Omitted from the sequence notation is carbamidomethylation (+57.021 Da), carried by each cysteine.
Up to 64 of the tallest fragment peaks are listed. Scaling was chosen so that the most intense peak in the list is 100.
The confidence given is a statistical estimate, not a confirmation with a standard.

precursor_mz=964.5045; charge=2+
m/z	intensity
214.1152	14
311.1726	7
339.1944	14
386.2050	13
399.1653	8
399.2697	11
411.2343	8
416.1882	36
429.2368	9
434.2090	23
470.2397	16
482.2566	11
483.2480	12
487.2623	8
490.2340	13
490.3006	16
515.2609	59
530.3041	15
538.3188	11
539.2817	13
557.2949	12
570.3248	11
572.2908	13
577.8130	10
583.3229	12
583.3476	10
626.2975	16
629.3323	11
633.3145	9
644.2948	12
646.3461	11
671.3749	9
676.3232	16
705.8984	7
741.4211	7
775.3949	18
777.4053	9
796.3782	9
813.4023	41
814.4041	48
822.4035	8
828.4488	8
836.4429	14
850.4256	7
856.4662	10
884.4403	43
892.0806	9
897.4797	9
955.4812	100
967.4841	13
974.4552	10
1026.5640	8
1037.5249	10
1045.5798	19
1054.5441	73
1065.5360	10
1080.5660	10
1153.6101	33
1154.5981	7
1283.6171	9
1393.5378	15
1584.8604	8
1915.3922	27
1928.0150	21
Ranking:
#1 AFQSVLEVVAAPGSPYHR 90%
Molecular formula: C88H134N24O25
Share of listed intensity explained: 49%
Backbone bonds with an ion: 8 of 17
Protein's organism: Homo sapiens
Order taken from the database: A1-S4, V5-L6, P12-S14, P15-R18
What each peak is:
  416.1882 b4-H2O
  429.2368 int(SVLE)
  434.2090 b4
  515.2609 b5-H2O
  572.2908 y4
  629.3323 b6-NH3
  633.3145 y12-NH3++
  646.3461 b6
  775.3949 b7
  796.3782 y7-NH3
  813.4023 y7
  856.4662 b8-H2O
  884.4403 y8
  955.4812 y9
  1026.5640 b10-H2O
  1037.5249 y10-NH3
  1054.5441 y10
  1153.6101 y11
  1928.0150 parent

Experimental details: The sample was obtained from Homo sapiens. The digesting enzyme was trypsin. The data come from timsTOF Pro. These are deconvoluted peaks, so an ion of higher charge, the precursor included, can appear at its 1+ m/z.